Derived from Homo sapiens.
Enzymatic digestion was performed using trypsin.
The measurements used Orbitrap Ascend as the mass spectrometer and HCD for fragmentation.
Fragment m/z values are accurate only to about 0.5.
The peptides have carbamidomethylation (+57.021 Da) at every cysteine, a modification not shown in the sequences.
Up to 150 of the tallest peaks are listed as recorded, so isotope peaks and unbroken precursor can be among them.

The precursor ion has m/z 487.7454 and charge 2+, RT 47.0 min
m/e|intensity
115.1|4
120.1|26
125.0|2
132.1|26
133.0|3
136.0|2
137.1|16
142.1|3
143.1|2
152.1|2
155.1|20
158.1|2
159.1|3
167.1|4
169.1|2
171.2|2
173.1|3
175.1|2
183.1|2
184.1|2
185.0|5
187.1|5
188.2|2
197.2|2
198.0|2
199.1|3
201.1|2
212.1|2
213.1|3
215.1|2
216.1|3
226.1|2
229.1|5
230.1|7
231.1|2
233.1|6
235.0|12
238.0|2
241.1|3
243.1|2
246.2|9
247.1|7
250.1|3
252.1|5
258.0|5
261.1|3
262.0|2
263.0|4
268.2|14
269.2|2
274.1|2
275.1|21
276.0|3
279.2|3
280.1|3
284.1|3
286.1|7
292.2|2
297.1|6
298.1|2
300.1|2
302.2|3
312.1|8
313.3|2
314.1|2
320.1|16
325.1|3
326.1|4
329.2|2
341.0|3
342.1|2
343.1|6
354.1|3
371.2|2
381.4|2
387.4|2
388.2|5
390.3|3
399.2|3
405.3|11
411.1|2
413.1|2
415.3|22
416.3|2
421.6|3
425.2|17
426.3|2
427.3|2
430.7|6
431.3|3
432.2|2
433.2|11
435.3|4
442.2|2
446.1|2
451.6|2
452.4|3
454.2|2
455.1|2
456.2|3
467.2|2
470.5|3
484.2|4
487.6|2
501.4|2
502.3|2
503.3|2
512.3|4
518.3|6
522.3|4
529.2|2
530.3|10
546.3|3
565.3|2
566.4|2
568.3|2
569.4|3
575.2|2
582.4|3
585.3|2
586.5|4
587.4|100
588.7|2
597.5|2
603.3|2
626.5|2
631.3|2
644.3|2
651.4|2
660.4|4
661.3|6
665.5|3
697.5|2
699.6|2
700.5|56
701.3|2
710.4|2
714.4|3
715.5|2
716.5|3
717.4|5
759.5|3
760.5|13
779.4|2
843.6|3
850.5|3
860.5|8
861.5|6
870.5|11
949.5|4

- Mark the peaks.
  [(155.1, "y1"), (268.2, "y2"), (415.3, "y3"), (530.3, "y4"), (587.4, "y5"), (700.5, "y6"), (860.5, "y7"), (275.1, "b2"), (388.2, "b3"), (137.1, "y1-H2O"), (569.4, "y5-H2O"), (258.0, "b2-NH3"), (371.2, "b3-NH3"), (120.1, "imm(F)"), (416.3, "y3 iso1"), (701.3, "y6 iso1"), (861.5, "y7 iso1")]

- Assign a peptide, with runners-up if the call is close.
  NCIGDFLK[Label:13C(6)15N(2)]
Match probability: 99%